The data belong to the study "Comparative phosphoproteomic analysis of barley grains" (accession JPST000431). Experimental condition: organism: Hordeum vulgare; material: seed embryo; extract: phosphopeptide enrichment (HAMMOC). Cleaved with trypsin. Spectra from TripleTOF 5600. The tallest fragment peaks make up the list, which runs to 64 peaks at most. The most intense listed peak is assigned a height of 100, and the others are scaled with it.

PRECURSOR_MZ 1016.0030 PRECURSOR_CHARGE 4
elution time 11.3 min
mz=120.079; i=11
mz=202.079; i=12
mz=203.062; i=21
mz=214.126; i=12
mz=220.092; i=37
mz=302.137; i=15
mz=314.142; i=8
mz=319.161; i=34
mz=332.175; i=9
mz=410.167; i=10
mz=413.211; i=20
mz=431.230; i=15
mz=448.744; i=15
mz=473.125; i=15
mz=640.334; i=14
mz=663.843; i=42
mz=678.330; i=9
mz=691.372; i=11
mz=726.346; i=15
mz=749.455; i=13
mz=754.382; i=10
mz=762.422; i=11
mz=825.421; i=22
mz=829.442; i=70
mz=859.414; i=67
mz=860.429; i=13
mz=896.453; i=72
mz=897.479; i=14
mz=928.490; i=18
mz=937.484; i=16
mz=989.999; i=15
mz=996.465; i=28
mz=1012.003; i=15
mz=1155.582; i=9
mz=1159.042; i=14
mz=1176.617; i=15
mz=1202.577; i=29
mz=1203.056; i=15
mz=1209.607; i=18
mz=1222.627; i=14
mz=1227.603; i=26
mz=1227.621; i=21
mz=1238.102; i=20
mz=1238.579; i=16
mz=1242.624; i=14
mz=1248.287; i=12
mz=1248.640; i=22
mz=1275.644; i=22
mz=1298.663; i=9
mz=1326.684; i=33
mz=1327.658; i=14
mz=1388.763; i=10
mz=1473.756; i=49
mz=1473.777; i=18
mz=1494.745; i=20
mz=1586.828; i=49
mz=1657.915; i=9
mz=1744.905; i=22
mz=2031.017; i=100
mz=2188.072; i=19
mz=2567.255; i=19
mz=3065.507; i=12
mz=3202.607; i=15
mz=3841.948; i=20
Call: RAGQPSEVAPSFVFLASEQDSSYISGQILHPN(deam)GGTIVNS
Confidence: fair, 80%
Observed mass: 4059.983 Da
Assigned peaks: 120.079 = immonium F; 202.079 = y2-H2O; 203.062 = y2-NH3; 220.092 = y2; 302.137 = y3-NH3; 319.161 = y3; 413.211 = b8 2+; 431.230 = internal PSFV; 663.843 = b13 2+; 726.346 = b7; 825.421 = b8; 829.442 = b16 2+; 859.414 = y9; 896.453 = b9; 937.484 = b18 2+; 996.465 = y10; 1159.042 = y22 2+; 1202.577 = y23 2+; 1209.607 = b12-H2O; 1222.627 = y12; 1227.603 = b12; 1238.102 = y24 2+; 1248.287 = b36 3+; 1326.684 = b13; 1327.658 = b25 2+; 1473.756 = b14; 1494.745 = y15; 1586.828 = b15; 1744.905 = b17; 2188.072 = y21; 2567.255 = b24; 3065.507 = b29; 3202.607 = b30; 3841.948 = b37